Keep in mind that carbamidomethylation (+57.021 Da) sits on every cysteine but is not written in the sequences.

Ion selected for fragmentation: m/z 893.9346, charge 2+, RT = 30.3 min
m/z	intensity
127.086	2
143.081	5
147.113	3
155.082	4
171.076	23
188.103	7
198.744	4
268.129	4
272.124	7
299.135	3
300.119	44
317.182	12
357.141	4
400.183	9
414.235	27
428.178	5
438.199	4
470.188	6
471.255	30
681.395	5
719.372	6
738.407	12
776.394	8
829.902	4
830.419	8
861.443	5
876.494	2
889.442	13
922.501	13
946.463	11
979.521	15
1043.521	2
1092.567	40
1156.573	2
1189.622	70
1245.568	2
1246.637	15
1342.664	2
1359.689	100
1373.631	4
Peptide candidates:
#1 GAP(+15.99)GEP(+15.99)GPP(+15.99)GPSGPIGPP(+15.99)GK | 70%
#2 another sequence or form | 30%
Observed mass: 1785.855 Da
Peak identities: 127.086 = GP-CO internal, 143.081 = P(+15.99)G-CO internal, 147.113 = y1+, 155.082 = GP internal, 171.076 = P(+15.99)G internal, 268.129 = P(+15.99)GP internal, 299.135 = b4+, 300.119 = P(+15.99)GE internal, 317.182 = y3+, 357.141 = GEP(+15.99)G internal, 400.183 = a5+, 414.235 = y4+, 428.178 = b5+, 438.199 = P(+15.99)GPP(+15.99)G internal, 470.188 = P(+15.99)GEP(+15.99)G internal, 471.255 = y5+, 681.395 = y7+, 738.407 = y8+, 829.902 = y18++, 922.501 = y10+, 979.521 = y11+, 1092.567 = y12+, 1189.622 = y13+, 1246.637 = y14+, 1342.664 = y15-NH3+, 1359.689 = y15+, 1373.631 = b16+

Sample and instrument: In terms of species, the sample is from Schistosoma mansoni. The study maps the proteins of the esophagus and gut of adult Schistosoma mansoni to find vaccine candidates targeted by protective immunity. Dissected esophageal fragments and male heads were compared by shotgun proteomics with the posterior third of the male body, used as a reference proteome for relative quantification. Conditions of this sample: material: esophageal fragment; time: adult, 45 days after mouse infection. Proteins were cut into peptides with trypsin.